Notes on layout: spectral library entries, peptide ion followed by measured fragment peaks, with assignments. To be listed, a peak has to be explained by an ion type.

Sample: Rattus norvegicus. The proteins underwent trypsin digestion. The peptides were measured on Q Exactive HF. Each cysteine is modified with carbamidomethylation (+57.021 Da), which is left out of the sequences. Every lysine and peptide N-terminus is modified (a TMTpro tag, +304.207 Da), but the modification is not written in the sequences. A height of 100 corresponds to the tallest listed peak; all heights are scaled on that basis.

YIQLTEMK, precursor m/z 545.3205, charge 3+
  136.076 / 1.7 immonium Y
  187.144 / 1.2 int. LT-CO
  197.128 / 5.9 int. LT-H2O
  203.103 / 6.2 int. TE-CO
  213.087 / 2.1 int. TE-H2O
  215.139 / 1.7 int. LT
  231.098 / 6.1 int. TE
  242.150 / 2.3 int. IQ
  305.215 / 7.6 tag ion
  440.283 / 15.2 a1
  451.320 / 44.9 y1
  468.278 / 57.1 b1
  553.367 / 5.2 a2
  581.360 / 100.0 b2
  681.426 / 5.4 a3
  693.393 / 5.4 y3-H2O
  709.421 / 69.7 b3
  711.403 / 18.0 y3
  794.441 / 1.2 y4-H2O
  794.510 / 2.3 a4
  812.451 / 13.1 y4
  822.504 / 10.0 b4
  905.542 / 6.9 b5-H2O
  923.552 / 3.7 b5
  925.536 / 2.7 y5
  1034.581 / 2.4 b6-H2O
  1052.595 / 2.0 b6
P(correct): 0.99